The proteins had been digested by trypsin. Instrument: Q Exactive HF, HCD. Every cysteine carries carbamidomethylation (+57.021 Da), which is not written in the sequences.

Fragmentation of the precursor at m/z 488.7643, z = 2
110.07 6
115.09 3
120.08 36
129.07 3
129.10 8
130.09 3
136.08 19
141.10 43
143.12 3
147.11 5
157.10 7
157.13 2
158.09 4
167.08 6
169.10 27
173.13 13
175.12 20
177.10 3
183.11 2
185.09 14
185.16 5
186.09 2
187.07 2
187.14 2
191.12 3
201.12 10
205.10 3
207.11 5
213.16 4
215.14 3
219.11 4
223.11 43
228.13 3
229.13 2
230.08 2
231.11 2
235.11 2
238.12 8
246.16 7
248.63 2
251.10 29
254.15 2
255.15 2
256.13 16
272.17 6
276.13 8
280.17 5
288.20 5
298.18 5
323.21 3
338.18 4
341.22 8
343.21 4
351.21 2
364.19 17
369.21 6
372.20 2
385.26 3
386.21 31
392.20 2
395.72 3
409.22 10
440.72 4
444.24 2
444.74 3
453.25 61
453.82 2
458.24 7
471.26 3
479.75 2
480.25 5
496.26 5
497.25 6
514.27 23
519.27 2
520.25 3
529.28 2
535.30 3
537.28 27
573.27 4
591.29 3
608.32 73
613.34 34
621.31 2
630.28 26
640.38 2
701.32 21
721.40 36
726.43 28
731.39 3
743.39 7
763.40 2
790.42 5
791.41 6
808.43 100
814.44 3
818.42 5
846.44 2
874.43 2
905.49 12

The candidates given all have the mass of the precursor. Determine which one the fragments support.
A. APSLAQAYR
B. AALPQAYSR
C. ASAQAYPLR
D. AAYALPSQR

A
Matched ions (b and y): 12 for A, 3 for B, 5 for C and 3 for D.

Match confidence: almost certain
Annotation:
imm. Y: 136.08
a2: 141.10
internal PS-CO: 157.10
y1-NH3: 158.09
internal PS-H2O: 167.08
b2: 169.10
internal SL-CO: 173.13
y1: 175.12
internal SL-H2O: 183.11
internal PS: 185.09
internal SL: 201.12
internal AY-CO: 207.11
a3: 228.13
internal AY: 235.11
b3-H2O: 238.12
b3: 256.13
internal PSL-H2O: 280.17
internal PSL: 298.18
y2: 338.18
a4: 341.22
b4: 369.21
y3-NH3: 392.20
y7-H2O++: 395.72
y3: 409.22
y8-H2O++: 444.24
y8++: 453.25
prec-NH3++: 480.25
y4-H2O: 519.27
y4-NH3: 520.25
y4: 537.28
y5: 608.32
y6: 721.40
y7-H2O: 790.42
y7-NH3: 791.41
y7: 808.43
y8: 905.49